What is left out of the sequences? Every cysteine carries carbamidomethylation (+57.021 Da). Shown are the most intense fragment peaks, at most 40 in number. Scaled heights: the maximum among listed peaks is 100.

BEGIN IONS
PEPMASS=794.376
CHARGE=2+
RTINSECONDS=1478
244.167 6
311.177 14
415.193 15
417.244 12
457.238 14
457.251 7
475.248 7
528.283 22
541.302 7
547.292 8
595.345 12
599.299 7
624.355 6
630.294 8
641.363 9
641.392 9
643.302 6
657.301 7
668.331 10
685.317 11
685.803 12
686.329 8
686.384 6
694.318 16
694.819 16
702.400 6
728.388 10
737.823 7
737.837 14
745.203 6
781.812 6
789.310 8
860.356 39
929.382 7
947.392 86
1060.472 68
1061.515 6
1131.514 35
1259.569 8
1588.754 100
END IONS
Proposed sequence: ISQQALSAY(+79.97)AQAEK, 0.99
Modified residues: phosphorylation on Y9
Calculated monoisotopic mass: 1586.7342 Da
Cleavages seen: 9 of 13
Residues whose order the peaks leave open: Y9-A10, Q11-K14
Fragment ions: 311.177 b3-H2O+, 415.193 internal SQQA, 457.238 b4+, 475.248 y4+, 528.283 b5+, 630.294 y11++, 641.363 b6+, 685.317 y12-H2O++, 685.803 y12-NH3++, 694.318 y12++, 694.819 y12++ isotope, 728.388 b7+, 737.837 y13++, 789.310 y6+, 860.356 y7+, 929.382 y8-H2O+, 947.392 y8+, 1060.472 y9+, 1131.514 y10+, 1259.569 y11+

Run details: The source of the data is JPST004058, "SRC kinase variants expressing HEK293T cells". The sample material stems from Homo sapiens. Sample conditions: strain: HEK293T; material: cell lysate; extract: TiO2 phosphopeptide enrichment. The peptides result from digestion with trypsin.